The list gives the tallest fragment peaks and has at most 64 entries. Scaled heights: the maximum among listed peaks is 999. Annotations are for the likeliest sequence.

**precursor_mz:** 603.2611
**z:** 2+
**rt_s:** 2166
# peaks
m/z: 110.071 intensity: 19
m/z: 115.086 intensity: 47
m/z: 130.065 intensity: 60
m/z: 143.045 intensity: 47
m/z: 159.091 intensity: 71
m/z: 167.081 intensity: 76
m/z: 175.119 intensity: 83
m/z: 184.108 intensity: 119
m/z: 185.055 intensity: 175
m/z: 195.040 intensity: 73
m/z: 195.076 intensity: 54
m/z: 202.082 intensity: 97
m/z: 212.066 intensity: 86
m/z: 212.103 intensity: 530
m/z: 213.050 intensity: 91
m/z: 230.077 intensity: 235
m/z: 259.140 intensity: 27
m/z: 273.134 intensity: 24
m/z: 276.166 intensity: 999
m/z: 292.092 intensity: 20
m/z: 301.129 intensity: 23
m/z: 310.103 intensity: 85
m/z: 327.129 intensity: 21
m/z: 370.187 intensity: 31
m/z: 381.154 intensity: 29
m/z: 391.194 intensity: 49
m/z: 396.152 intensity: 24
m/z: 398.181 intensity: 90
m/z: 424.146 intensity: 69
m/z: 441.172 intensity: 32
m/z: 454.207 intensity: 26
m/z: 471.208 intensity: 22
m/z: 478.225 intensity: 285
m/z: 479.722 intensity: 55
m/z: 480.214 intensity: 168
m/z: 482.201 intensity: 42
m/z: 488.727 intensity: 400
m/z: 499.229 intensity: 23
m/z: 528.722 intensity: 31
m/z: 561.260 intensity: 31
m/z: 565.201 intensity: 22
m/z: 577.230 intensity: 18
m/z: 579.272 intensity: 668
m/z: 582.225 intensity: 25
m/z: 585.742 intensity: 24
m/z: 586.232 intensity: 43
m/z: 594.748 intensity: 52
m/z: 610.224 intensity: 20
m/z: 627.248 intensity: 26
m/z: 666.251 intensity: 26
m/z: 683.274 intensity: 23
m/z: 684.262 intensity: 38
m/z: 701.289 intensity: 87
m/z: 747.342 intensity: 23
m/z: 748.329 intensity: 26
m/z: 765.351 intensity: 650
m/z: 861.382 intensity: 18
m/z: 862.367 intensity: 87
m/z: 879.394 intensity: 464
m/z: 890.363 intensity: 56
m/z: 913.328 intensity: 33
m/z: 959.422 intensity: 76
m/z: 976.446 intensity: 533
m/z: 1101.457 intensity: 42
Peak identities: 175.119: y1 +R, 276.166: y2 +T, 391.194: y3 +D, 478.225: y4 +S, 579.272: y5 +T, 765.351: y6 +W, 879.394: y7 +N, 976.446: y8 +P, 488.727: y8²⁺, 230.077: b2 +DN, 327.129: b3 +P, 441.172: b4 +N, 627.248: b5 +W, 259.140: y2-NH3, 561.260: y5-H2O, 747.342: y6-H2O, 748.329: y6-NH3, 861.382: y7-H2O, 862.367: y7-NH3, 959.422: y8-NH3, 479.722: y8-H2O²⁺, 480.214: y8-NH3²⁺, 212.066: b2-H2O, 213.050: b2-NH3, 310.103: b3-NH3, 424.146: b4-NH3, 610.224: b5-NH3, 913.328: b8-NH3, 202.082: a2, 594.748: prec-NH3²⁺, 184.108: int NP-CO, 212.103: int NP, 273.134: int NW-CO, 301.129: int NW, 398.181: int PNW, 499.229: int PNWT, 701.289: int PNWTSD, 159.091: W immonium
Ranked matches:
1) DNPNWTSDTR - 0.99
Matched intensity: 85%
Neutral mass: 1204.508 Da
Stretches of unproven order: D1-N2

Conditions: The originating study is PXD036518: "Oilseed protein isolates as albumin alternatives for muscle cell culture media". The sample: organism: Glycine max; material: soybean protein isolate; extract: alkaline extraction, acid precipitation, soluble at pH 7.2, ultrafiltration 3 kDa. Enzyme: trypsin. For these measurements the instrument was Orbitrap Exploris 480 and fragmentation was done by HCD.